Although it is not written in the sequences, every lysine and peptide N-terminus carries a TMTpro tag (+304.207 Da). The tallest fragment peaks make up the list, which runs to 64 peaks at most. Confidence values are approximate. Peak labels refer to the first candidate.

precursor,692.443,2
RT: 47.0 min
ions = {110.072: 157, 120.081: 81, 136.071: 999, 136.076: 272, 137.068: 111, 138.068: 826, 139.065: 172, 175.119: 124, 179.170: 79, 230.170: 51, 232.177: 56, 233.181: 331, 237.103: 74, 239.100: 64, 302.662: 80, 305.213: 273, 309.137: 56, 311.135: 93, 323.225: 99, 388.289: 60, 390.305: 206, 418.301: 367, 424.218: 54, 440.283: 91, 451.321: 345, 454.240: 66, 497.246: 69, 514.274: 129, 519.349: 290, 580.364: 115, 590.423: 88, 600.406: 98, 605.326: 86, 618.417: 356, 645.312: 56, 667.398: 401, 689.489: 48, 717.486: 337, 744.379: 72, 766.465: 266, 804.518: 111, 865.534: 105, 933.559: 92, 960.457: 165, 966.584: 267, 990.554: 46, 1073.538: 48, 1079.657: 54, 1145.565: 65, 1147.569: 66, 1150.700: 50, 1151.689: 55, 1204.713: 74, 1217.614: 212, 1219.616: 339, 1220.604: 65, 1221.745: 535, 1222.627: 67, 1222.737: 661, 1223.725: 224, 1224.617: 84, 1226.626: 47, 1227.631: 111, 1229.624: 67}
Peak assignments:
ion	m/z
y1 +K	451.321
y2 +E	580.364
y3 +S	667.398
y4 +V	766.465
y5 +V	865.534
y6 +T	966.584
b1 +I	418.301
b2 +T	519.349
b3 +V	618.417
b4 +V	717.486
b5 +S	804.518
b6 +E	933.559
b3-18	600.406
a1	390.305
a3	590.423
a4	689.489
whole tag	305.213
Putative peptide: ITVVSEK
Estimated confidence: 99%
PTMs: only the fixed ones | Elemental formula: C50[13C]14H112N10[15N]4O18 | Bond coverage: 6 of 6 | Neutral mass: 1382.871 Da

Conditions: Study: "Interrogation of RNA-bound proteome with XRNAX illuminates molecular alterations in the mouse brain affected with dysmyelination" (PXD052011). The biological material was derived from Mus musculus. Sample conditions: material: whole brain. The protease used was trypsin. Instrument: Q Exactive HF-X (fragmentation by HCD).